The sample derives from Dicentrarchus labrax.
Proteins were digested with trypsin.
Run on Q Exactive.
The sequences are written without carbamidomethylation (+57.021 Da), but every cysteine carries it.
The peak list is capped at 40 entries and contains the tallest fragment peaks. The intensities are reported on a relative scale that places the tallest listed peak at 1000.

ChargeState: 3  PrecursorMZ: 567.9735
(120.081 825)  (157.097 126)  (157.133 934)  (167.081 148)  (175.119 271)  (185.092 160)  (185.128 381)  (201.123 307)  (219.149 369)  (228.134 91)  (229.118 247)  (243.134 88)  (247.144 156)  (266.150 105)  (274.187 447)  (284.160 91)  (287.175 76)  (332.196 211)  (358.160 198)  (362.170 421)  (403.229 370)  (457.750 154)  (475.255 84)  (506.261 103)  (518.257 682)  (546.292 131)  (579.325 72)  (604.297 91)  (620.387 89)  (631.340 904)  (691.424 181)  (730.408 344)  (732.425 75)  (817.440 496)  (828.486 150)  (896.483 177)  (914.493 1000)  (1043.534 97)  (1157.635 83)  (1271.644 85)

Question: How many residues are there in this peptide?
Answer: 15 residues in total.

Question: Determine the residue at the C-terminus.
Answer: R = arginine.

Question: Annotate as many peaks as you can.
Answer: 175.119 = y1, 274.187 = y2, 403.229 = y3, 518.257 = y4, 631.340 = y5, 730.408 = y6, 817.440 = y7, 914.493 = y8, 457.750 = y8²⁺, 1043.534 = y9, 1271.644 = y11, 185.128 = b2, 332.196 = b3, 546.292 = b5, 896.483 = y8-H2O, 157.133 = a2, 157.097 = int(PS-CO), 167.081 = int(PS-H2O), 185.092 = int(PS), 201.123 = int(DL-CO), 219.149 = int(FV-CO), 229.118 = int(DL), 243.134 = int(LE), 247.144 = int(FV), 266.150 = int(PSV-H2O), 284.160 = int(PSV), 358.160 = int(DLE), 362.170 = int(FVD), 475.255 = int(IFVD), 120.081 = immonium F

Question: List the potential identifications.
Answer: AIFVDLEPSVIDEVR
Est. probability: 99%

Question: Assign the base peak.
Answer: m/z 914.493 is y8: the last 8 residues (PSVIDEVR), charge 1+.

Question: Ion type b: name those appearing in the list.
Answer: b2, b3 and b5.

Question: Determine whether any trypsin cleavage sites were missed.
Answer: It has none.